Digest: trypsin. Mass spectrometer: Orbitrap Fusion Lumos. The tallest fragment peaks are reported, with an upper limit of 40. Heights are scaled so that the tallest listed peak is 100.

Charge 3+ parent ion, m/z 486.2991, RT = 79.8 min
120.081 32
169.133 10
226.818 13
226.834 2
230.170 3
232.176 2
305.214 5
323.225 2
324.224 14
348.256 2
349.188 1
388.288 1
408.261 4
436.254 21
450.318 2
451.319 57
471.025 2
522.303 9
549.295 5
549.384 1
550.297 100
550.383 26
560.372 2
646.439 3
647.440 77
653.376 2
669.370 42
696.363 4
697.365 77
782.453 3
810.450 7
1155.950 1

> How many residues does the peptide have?
7 residues.

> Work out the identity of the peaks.
y1 451.32; y2 550.38; y3 647.44; y3++ 324.22; b1 436.25; b2 550.30; b3 697.37; b4 810.45; a1 408.26; a2 522.30; a3 669.37; a4 782.45; F immonium 120.08; tag ion 305.21

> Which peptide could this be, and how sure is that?
[TMTpro]-MNFLPVK[TMTpro]
ID confidence: 0.99
Not ruled out: nothing close

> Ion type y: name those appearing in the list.
y1, y2 and y3.

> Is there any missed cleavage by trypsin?
No site was missed.

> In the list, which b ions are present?
b1, b2, b3 and b4.

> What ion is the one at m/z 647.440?
The peak at m/z 647.440 is the ion y3, which here means the last 3 residues (PVK), charge 1+.